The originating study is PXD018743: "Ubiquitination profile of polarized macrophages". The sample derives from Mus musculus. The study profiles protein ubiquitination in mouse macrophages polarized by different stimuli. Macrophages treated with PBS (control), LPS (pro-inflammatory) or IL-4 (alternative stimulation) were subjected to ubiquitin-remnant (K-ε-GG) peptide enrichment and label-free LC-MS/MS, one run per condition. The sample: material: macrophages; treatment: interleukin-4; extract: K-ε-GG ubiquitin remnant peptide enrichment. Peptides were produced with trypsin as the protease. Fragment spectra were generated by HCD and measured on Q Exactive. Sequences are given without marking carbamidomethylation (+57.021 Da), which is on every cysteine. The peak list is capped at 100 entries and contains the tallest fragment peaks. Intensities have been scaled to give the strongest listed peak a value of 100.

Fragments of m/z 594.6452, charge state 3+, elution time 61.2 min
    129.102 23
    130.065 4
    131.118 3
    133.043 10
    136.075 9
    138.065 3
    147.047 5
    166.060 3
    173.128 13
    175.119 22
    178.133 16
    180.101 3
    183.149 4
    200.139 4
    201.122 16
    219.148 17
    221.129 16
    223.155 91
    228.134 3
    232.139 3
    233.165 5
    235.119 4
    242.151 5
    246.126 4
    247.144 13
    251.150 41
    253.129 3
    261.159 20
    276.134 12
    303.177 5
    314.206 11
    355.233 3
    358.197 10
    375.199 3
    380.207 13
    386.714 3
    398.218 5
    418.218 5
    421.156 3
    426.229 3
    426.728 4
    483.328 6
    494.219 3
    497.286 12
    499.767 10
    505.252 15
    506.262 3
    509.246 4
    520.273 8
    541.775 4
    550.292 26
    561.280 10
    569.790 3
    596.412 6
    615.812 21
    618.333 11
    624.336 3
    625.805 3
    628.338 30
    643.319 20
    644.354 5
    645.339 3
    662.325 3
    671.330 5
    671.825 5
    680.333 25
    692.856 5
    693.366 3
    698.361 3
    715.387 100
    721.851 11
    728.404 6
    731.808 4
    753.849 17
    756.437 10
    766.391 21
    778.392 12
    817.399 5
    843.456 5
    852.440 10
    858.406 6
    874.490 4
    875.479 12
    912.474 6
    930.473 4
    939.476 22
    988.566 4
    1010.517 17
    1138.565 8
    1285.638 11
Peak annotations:
  175.119 y1
  232.139 y2
  418.218 y3
  505.252 y4
  253.129 y4++
  618.333 y5
  715.387 y6
  358.197 y6++
  852.440 y7
  426.728 y7++
  939.476 y8
  1010.517 y9
  1138.565 y10
  569.790 y10++
  1285.638 y11
  643.319 y11++
  692.856 y12++
  766.391 y13++
  251.150 b2
  398.218 b3
  497.286 b4
  644.354 b5
  386.714 b6++
  843.456 b7
  930.473 b8
  698.361 y6-NH3
  561.280 y10-NH3++
  380.207 b3-H2O
  912.474 b8-H2O
  223.155 a2
  173.128 internal LS-CO
  201.122 internal LS
  219.148 internal FV-CO
  233.165 internal IF-CO
  235.119 internal HP
  247.144 internal FV
  261.159 internal IF
  276.134 internal FQ
  375.199 internal VFQ
Ranking:
  HIFVFQASHPLSWGR (0.99)
Chemical formula: C85H120N24O19; Precursor mass error: -1.3 ppm; Matched intensity: 60%; Bond coverage: 13 of 14; Measured neutral mass: 1780.914 Da; Residues whose order the peaks leave open: H1-I2